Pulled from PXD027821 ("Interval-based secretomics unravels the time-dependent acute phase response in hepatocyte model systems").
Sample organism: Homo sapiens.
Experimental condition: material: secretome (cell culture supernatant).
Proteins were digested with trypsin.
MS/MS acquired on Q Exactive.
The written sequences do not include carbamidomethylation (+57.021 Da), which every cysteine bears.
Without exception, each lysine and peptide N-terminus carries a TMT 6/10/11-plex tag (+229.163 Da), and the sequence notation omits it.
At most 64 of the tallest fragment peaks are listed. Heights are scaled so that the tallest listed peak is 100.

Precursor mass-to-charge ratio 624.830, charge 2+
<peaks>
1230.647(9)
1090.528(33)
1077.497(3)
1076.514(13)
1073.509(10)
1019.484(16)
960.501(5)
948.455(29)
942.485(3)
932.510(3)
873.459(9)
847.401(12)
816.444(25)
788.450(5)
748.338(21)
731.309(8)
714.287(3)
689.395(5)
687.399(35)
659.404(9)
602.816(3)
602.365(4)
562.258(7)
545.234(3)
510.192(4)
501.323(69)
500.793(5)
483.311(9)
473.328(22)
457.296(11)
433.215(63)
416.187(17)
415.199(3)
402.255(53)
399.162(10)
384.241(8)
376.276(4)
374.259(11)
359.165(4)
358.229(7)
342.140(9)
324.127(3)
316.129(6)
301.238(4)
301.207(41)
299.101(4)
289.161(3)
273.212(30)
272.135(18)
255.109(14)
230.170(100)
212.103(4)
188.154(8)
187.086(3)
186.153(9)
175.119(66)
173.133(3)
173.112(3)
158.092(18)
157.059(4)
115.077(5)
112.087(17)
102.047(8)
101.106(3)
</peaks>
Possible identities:
  ATVWEGSNR	99%
Bond coverage: 8 of 8; Stretches of unproven order: none
What each peak is:
175.119 → y1
289.161 → y2
433.215 → y4
562.258 → y5
748.338 → y6
847.401 → y7
948.455 → y8
301.207 → b1
402.255 → b2
501.323 → b3
687.399 → b4
816.444 → b5
873.459 → b6
960.501 → b7
158.092 → y1-NH3
272.135 → y2-NH3
359.165 → y3-NH3
416.187 → y4-NH3
545.234 → y5-NH3
731.309 → y6-NH3
384.241 → b2-H2O
483.311 → b3-H2O
942.485 → b7-H2O
273.212 → a1
374.259 → a2
473.328 → a3
659.404 → a4
788.450 → a5
316.129 → internal-WE
415.199 → internal-VWE
112.087 → imm(R-NH3)
230.170 → cleaved tag